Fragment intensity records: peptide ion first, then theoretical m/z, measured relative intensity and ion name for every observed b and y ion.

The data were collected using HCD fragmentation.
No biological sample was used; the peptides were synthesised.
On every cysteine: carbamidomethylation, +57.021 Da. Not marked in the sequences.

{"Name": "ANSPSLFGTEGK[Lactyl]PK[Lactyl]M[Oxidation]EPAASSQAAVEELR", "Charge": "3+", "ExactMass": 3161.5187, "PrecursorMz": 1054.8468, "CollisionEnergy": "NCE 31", "productMz": [175.119,186.087,273.119,370.172,417.246,545.280,546.288,570.288,631.307,645.357,664.844,716.394,717.357,774.378,787.431,902.941,915.489,951.467,1002.521,1004.468,1037.494,1081.010,1089.553,1144.557,1160.591,1261.606,1328.680,1438.169,1457.723,1604.758,1705.810], "h": [100,28,15,3,40,2,72,10,12,39,21,28,45,5,15,3,8,30,25,8,63,14,26,8,25,27,77,23,23,39,7], "label": ["y1","b2","b3","b4","y3","y10 2+","y4","b6","b12 2+","y5","y13 2+","y6","b7","b8","y7","y16 2+","y8","y17 2+","y9","b10","b19 2+","b20 2+","y10","y20 2+","y11","b12","y13","b27 2+","y14","y15","b15"]}

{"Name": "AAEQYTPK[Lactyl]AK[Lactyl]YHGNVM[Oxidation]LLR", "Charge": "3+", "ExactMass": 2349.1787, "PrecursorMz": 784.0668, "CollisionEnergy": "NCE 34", "productMz": [143.081,175.119,272.124,288.203,400.183,548.323,563.246,647.391,695.369,795.427,818.455,843.953,894.477,955.514,976.009,1031.999,1104.560,1118.578,1318.694,1389.731], "h": [43,50,22,7,7,5,7,5,24,22,26,100,32,31,12,5,10,27,12,16], "label": ["b2","y1","b3","y2","b4","y4","b5","y5","y11 2+","y12 2+","y7","y13 2+","y14 2+","y8","y15 2+","b17 2+","y17 2+","y9","y10","y11"]}

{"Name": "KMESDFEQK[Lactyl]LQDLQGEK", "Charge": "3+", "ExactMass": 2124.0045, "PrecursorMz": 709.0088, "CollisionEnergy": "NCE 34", "productMz": [147.113,333.177,389.185,476.217,574.320,598.269,689.346,776.353,817.405,930.489,995.414,1130.605], "h": [100,21,10,25,15,16,45,11,19,50,19,15], "label": ["y1","y3","b3","b4","y5","b9 2+","y6","b12 2+","y7","y8","b8","y9"]}

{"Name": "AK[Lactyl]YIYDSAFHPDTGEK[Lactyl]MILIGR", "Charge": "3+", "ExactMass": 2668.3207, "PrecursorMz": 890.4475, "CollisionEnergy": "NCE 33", "productMz": [175.119,232.140,272.160,345.224,435.224,458.309,548.308,571.393,701.374,702.433,769.903,843.438,878.956,902.549,922.472,979.986,984.455,984.467,1031.592,1061.517,1088.613,1118.059,1189.661,1199.591,1268.595,1304.688,1401.741,1538.800,1685.868], "h": [5,9,85,5,40,9,3,5,4,4,12,3,2,5,8,9,1,1,1,22,6,15,17,21,4,7,100,13,3], "label": ["y1","y2","b2","y3","b3","y4","b4","y5","y12 2+","y6","y13 2+","y14 2+","y15 2+","y7","y16 2+","y17 2+","b16 2+","b8","y8","y18 2+","y9","y19 2+","y10","y20 2+","b10","y11","y12","y13","y14"]}

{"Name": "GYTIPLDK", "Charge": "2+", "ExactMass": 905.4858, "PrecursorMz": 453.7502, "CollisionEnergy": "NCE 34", "productMz": [147.113,221.092,236.642,262.140,322.140,375.224,472.277,585.361,686.408], "h": [12,13,2,35,8,9,100,9,11], "label": ["y1","b2","y4 2+","y2","b3","y3","y4","y5","y6"]}

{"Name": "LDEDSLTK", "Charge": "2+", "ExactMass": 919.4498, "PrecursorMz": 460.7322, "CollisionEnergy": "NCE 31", "productMz": [147.113,224.642,229.118,248.160,358.161,361.245,448.277,560.220,563.304,692.346,807.373], "h": [60,1,34,20,2,3,10,2,15,58,100], "label": ["y1","y4 2+","b2","y2","b3","y3","y4","b5","y5","y6","y7"]}

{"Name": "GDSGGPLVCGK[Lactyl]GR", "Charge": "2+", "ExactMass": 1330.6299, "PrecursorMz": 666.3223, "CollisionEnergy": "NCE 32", "productMz": [173.056,175.119,232.140,260.088,317.109,374.131,471.183,489.278,508.271,536.782,683.336,958.514,1015.535,1072.557,1157.526], "h": [7,50,21,18,8,2,2,38,62,23,8,2,100,23,8], "label": ["b2","y1","y2","b3","b4","b5","b6","y4","y9 2+","y10 2+","b8","y8","y9","y10","b12"]}

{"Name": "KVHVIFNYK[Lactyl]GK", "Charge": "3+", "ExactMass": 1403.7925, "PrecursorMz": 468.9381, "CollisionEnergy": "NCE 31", "productMz": [147.113,204.134,228.171,232.653,284.160,289.195,365.230,404.250,419.750,464.298,567.314,577.382,589.322,601.340,638.856,681.357,724.450,828.425,941.509,1001.557], "h": [100,58,16,26,22,50,65,62,4,62,31,50,24,10,15,56,5,70,3,5], "label": ["y1","y2","b2","b4 2+","y4 2+","b5 2+","b3","y3","b7 2+","b4","y4","b5","y9 2+","b9 2+","y10 2+","y5","b6","y6","y7","b8"]}

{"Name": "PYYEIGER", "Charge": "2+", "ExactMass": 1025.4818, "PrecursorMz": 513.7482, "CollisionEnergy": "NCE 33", "productMz": [175.119,261.123,304.162,361.183,424.187,474.267,553.229,603.310,666.313,766.373,929.436], "h": [14,23,1,10,4,24,4,25,1,100,68], "label": ["y1","b2","y2","y3","b3","y4","b4","y5","b5","y6","y7"]}

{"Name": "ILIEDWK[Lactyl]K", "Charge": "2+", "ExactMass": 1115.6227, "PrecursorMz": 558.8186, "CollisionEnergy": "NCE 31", "productMz": [147.113,227.175,340.259,347.229,445.735,469.302,533.308,584.329,648.335,770.408,777.378,890.462,1003.546], "h": [11,73,3,30,5,1,19,1,31,1,47,100,32], "label": ["y1","b2","b3","y2","y6 2+","b4","y3","b5","y4","b6","y5","y6","y7"]}

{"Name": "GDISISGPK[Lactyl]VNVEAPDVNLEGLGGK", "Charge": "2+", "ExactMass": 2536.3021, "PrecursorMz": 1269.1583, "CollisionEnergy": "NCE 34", "productMz": [147.113,204.134,261.156,286.140,373.172,374.240,431.261,560.304,673.388,787.431,886.499,954.507,1098.579,1169.616,1240.648,1298.659,1397.727,1511.770,1610.838], "h": [9,8,29,9,21,9,44,24,17,27,25,7,100,52,4,43,11,36,13], "label": ["y1","y2","y3","b3","b4","y4","y5","y6","y7","y8","y9","y18 2+","y11","y12","y24 2+","y13","y14","y15","y16"]}